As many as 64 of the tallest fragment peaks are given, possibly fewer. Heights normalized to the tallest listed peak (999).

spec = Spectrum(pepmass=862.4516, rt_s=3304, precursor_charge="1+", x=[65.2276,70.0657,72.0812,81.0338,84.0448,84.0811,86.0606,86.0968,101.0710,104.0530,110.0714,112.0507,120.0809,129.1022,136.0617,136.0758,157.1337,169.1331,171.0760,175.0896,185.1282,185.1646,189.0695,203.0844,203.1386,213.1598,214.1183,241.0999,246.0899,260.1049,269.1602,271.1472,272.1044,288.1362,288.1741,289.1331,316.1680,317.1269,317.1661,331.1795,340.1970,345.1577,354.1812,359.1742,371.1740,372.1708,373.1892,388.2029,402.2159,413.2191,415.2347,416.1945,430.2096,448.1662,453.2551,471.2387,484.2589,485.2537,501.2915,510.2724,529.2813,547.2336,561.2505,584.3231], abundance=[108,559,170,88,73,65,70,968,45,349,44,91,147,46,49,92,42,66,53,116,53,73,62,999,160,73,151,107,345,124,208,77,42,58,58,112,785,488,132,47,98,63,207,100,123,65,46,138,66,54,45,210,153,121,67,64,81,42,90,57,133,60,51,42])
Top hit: MAIVGGMAL
Match confidence: very strong
Also possible: -
Modified residues: none | Elemental formula: C37H67N9O10S2 | Theoretical neutral mass: 861.4452 Da | Explained intensity: 53% | Backbone bonds with an ion: 5 of 8 | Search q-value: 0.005 | Protein's organism: Homo sapiens | Precursor neutral mass: 861.444 Da | Residues whose order the peaks leave open: M1-A2, A8-L9
Matched peaks:
Imm-V 72.08
Imm-L/I 86.10
Imm-M 104.05
a2 175.09
y2-H2O 185.13
b2 203.08
y2 203.14
VGG internal 214.12
GGM internal 246.09
GMA internal 260.10
a3 288.17
b3 316.17
GGMA internal 317.13
VGGM internal 345.16
y4-H2O 373.19
b4 415.23
b6 529.28

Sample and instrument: The sample comes from Homo sapiens. Immunopeptidomes of renal cell carcinoma tumours from 13 patients were profiled to find tumour-specific HLA class I ligands and neoantigens. Patient exome sequencing gave personalised protein databases. Peptides were identified by database search and de novo sequencing, and each tumour's peptides were fractionated and run as a fraction series. Tissue pulverised and lysed; HLA class I complexes immunopurified with W6/32 antibody on Protein G; peptides eluted in 10% acetic acid; offline RP-HPLC into 11 pooled fractions; nano LC-MS/MS on Q Exactive, label-free. Experimental condition: material: kidney tumour tissue; clinical group: renal cell carcinoma; extract: HLA class I immunopeptides (W6/32 immunoprecipitation); fraction: 6. Was there a digestion step? No, the peptides were measured without protease treatment. Data were collected on Q Exactive HF.